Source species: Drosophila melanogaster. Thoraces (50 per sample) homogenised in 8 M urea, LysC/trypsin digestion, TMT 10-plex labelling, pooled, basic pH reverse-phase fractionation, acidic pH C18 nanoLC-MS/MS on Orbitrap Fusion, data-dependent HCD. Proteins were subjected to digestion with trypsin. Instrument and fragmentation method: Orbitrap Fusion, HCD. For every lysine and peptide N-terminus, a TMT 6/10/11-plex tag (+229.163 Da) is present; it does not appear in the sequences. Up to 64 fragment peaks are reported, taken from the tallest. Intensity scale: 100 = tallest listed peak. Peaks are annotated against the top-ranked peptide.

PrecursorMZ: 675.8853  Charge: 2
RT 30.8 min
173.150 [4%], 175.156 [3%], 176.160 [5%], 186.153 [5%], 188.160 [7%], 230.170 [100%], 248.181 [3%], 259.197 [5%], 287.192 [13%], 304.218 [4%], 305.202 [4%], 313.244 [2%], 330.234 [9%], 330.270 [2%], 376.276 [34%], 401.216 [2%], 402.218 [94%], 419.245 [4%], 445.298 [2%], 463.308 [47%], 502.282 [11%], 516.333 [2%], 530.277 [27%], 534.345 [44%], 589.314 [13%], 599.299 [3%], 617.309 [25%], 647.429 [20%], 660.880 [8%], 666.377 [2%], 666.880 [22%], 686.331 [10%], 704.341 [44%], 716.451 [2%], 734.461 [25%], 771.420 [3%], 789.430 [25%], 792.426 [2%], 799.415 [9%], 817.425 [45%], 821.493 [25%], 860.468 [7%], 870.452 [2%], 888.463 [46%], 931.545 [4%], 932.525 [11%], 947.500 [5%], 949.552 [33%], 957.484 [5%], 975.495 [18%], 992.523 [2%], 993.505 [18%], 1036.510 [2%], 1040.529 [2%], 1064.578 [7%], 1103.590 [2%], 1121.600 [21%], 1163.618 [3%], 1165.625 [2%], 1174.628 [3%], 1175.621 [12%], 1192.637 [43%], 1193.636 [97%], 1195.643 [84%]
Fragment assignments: 230.170 is whole tag, 259.197 is a1, 287.192 is b1, 376.276 is y1, 402.218 is b2, 445.298 is y2-18, 463.308 is y2, 502.282 is a3, 516.333 is y3-18, 530.277 is b3, 534.345 is y3, 589.314 is a4, 599.299 is b4-18, 617.309 is b4, 647.429 is y4, 666.880 is precursor-18^2+, 686.331 is b5-18, 704.341 is b5, 716.451 is y5-18, 734.461 is y5, 789.430 is a6, 799.415 is b6-18, 817.425 is b6, 821.493 is y6, 860.468 is a7, 870.452 is b7-18, 888.463 is b7, 931.545 is y7-18, 932.525 is y7-17, 947.500 is a8, 949.552 is y7, 957.484 is b8-18, 975.495 is b8, 1064.578 is y8
Rank 1: GDQSSLASK
How sure: very strong, 99%
Modified residues: only the fixed ones | Backbone bonds with an ion: 8 of 8 | From protein: Microtubule-associated protein futsch (futsch, Q9W596) | Organism: Drosophila melanogaster | Precursor neutral mass: 1349.756 Da